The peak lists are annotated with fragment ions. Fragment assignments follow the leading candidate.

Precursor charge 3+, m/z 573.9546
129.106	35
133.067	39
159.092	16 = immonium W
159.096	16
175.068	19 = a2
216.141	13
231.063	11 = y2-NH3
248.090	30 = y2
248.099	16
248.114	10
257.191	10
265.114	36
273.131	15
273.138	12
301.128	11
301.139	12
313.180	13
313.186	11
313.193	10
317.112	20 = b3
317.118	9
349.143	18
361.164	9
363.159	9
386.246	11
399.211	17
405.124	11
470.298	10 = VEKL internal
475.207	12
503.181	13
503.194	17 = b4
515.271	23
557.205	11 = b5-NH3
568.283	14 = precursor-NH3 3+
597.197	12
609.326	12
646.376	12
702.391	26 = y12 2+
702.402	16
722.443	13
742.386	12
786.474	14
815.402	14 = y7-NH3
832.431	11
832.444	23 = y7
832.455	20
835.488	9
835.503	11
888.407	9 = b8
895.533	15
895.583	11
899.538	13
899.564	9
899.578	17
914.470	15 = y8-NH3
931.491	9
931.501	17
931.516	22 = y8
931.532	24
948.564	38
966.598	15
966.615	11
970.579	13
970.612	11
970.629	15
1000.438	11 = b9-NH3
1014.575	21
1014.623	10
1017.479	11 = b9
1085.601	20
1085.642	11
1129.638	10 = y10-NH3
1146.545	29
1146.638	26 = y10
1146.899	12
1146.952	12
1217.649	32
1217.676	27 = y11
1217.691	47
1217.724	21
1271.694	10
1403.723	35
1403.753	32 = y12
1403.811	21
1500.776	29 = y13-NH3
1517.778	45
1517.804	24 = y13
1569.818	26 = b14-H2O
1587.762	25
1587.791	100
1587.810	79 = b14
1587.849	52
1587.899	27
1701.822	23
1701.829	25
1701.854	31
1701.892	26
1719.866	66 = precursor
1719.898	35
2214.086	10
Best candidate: DSNWASKVEKLTLDN (confident, 99%)
PTMs: none
Chemical formula: C74H118N20O27
Matched intensity: 29%
Bonds covered: 9 of 14
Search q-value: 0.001
Protein: Transferrin receptor protein 1 (TFRC, P02786)
Position in protein: 525-539
Taxon: Homo sapiens

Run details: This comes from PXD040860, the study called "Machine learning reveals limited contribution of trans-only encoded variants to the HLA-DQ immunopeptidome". The sample comes from Homo sapiens. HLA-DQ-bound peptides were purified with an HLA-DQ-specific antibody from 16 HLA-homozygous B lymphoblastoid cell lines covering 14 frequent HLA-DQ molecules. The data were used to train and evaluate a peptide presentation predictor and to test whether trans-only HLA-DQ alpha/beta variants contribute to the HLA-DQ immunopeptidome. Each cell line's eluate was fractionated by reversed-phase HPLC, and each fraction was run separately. Sample conditions: run type: fraction series; strain: IHW09072; material: HLA-homozygous B lymphoblastoid cells; medium: RPMI with 15% fetal bovine serum and sodium pyruvate; extract: HLA-DQ-bound peptides (SPVL3 antibody affinity eluate); fraction: RP-HPLC fraction 23. Digestion: none; peptides measured without protease treatment. Source instrument: TripleTOF 5600.